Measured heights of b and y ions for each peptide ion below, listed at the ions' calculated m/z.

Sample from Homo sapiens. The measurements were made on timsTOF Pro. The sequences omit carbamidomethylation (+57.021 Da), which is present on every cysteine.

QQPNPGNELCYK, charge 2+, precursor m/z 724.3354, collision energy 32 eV
257.124   0.617 b2
468.220   0.670 b4
826.376   1.000 y6
883.398   0.521 y7
980.451   0.234 y8
1191.546   0.468 y10

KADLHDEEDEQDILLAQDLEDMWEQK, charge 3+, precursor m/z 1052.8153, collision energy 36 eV
275.171   0.821 y2
404.214   0.232 y3
590.293   0.458 y4
713.292   0.798 b12++
769.834   1.000 b13++
826.376   0.857 b14++
836.361   0.065 y6
882.918   0.536 b15++
918.437   0.250 b16++
1052.499   0.815 y17++
1053.448   0.065 b9
1193.514   0.393 y9
1392.610   0.286 y11
1505.667   0.470 b25++

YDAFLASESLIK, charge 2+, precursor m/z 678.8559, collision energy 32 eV
350.135   0.905 b3
460.313   1.000 y4
497.203   0.534 b4
676.388   0.351 y6
747.425   0.453 y7
860.509   0.432 y8
1007.577   0.459 y9

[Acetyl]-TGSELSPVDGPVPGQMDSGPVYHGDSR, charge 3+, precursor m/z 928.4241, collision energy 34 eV
928.423   0.488 y18++
928.426   0.512 b9
930.443   0.776 y8
985.447   1.000 b10
1082.500   0.560 b11

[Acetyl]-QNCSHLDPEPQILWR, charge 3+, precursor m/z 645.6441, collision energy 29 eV
471.264   0.414 y7++
497.706   1.000 b8++
610.754   0.521 b10++
715.425   0.491 y5
782.325   0.373 b6
825.906   0.811 y13++
882.928   0.065 y14++
941.520   0.485 y7
994.405   0.367 b8

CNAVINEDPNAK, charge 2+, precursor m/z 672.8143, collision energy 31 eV
346.118   0.942 b3
429.246   0.874 y4
445.186   0.379 b4
544.273   0.573 y5
558.270   0.515 b5
673.315   1.000 y6
787.358   0.553 y7
900.442   0.350 y8
916.383   0.680 b8
999.511   0.738 y9
1070.548   0.515 y10

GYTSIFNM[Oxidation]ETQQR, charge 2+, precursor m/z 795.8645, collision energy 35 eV
409.172   0.518 b4
431.236   0.900 y3
532.284   0.609 y4
661.326   0.664 y5
669.324   0.491 b6
808.362   1.000 y6
922.405   0.382 y7
1069.473   0.345 y8
1182.557   0.809 y9
1370.637   0.218 y11

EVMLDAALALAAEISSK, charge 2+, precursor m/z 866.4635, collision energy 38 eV
229.118   0.864 b2
321.177   0.407 y3
360.159   0.302 b3
434.261   0.045 y4
473.243   0.542 b4
563.304   0.392 y5
588.270   0.226 b5
634.341   0.312 y6
659.307   0.307 b6
705.378   0.402 y7
730.344   0.678 b7
818.462   0.397 y8
843.428   0.256 b8
889.499   0.241 y9
914.465   0.432 b9
1002.583   0.568 y10
1027.549   0.452 b10
1073.620   1.000 y11
1144.657   0.251 y12
1169.623   0.256 b12
1259.684   0.146 y13
1372.768   0.095 y14
1503.809   0.377 y15

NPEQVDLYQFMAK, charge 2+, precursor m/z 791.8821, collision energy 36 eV
212.103   0.816 b2
341.146   0.385 b3
349.190   0.440 y3
469.204   0.376 b4
496.259   0.202 y4
568.273   1.000 b5
624.317   0.050 y5
683.299   0.376 b6
787.381   0.239 y6
900.465   0.413 y7
959.447   0.335 b8
1015.492   0.289 y8
1114.560   0.284 y9
1242.619   0.344 y10
1371.661   0.243 y11

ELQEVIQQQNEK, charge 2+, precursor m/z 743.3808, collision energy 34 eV
371.193   0.942 b3
390.198   0.731 y3
500.235   0.875 b4
518.257   0.606 y4
599.304   0.346 b5
646.315   0.961 y5
712.388   0.827 b6
774.374   1.000 y6
887.458   0.760 y7
968.505   0.461 b8
986.527   0.990 y8
1115.569   0.721 y9
1243.628   0.471 y10

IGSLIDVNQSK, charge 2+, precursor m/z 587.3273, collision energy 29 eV
234.145   0.254 y2
258.145   0.504 b3
362.203   0.306 y3
371.229   0.226 b4
476.246   0.976 y4
484.313   0.316 b5
575.315   0.372 y5
599.340   0.134 b6
690.342   1.000 y6
698.408   0.042 b7
803.426   0.523 y7
812.451   0.134 b8
916.510   0.530 y8
940.510   0.266 b9
1003.542   0.162 y9
1027.542   0.106 b10
1060.563   0.586 y10

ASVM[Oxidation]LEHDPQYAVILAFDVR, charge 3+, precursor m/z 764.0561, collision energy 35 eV
274.187   0.725 y2
389.214   0.344 y3
405.180   0.489 b4
417.248   0.431 y7++
498.726   0.409 b9++
518.264   0.072 b5
536.283   0.685 y4
562.756   0.471 b10++
607.320   1.000 y5
644.287   0.645 b11++
679.806   0.576 b12++
696.388   0.406 y12++
720.404   0.880 y6
729.340   0.446 b13++
833.488   0.997 y7
899.393   0.235 b8
932.556   0.569 y8
1003.594   0.384 y9
1017.012   0.196 y17++
1058.525   0.402 b19++
1124.504   0.261 b10
1166.657   0.159 y10

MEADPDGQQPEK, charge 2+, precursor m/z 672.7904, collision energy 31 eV
261.090   0.544 b2
332.127   0.456 b3
373.208   0.618 y3
447.154   0.519 b4
501.267   0.466 y4
629.325   0.283 y5
659.234   0.696 b6
686.347   0.717 y6
801.374   0.351 y7
844.314   0.241 b8
898.427   1.000 y8
972.373   0.445 b9
1013.453   0.414 y9
1084.491   0.450 y10
1213.533   0.340 y11